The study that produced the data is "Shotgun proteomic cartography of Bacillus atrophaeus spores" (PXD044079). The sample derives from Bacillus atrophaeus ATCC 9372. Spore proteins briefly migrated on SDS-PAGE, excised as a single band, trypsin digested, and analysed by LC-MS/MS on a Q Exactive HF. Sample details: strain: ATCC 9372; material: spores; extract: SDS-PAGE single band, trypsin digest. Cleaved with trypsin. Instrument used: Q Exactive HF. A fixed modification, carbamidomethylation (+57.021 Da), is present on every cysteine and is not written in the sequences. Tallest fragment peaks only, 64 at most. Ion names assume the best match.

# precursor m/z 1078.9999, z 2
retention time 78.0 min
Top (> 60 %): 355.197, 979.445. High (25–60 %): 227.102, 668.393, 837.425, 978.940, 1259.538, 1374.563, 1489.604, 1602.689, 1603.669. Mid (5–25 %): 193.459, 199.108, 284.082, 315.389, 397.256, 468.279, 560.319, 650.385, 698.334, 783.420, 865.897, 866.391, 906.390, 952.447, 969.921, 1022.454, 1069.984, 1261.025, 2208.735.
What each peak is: y3 +HLK 397.256, y4 +Y 560.319, y6 +YN 837.425, y7 +D 952.447, y9 +CF 1259.538, y10 +D 1374.563, y11 +D 1489.604, y12 +I 1602.689, y13^2+ +K 865.897, y15^2+ +PE 978.940, y16^2+ +S 1022.454, b6 668.393, b7 +D 783.420, y15-H2O^2+ 969.921, b6-H2O 650.385, p-H2O^2+ 1069.984, int PE-CO 199.108, int PE 227.102, int PEK 355.197, int PEKI 468.279, int PEKIDD 698.334, y13^2+ isotope 866.391, y15^2+ isotope 979.445
Peptide call: LSPEKIDDCFDYNYHLK [very high, 99%]
Mods: only the fixed ones | Matched intensity: 88% | Bonds covered: 11 of 16 | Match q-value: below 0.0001 | Source protein: Adenylosuccinate lyase (BATR1942_00745, A0ABM5LTJ1) | Protein positions: 403-419 | Protein's organism: Bacillus atrophaeus | Residues whose order the peaks leave open: P3-E4, C9-F10, Y12-N13, H15-K17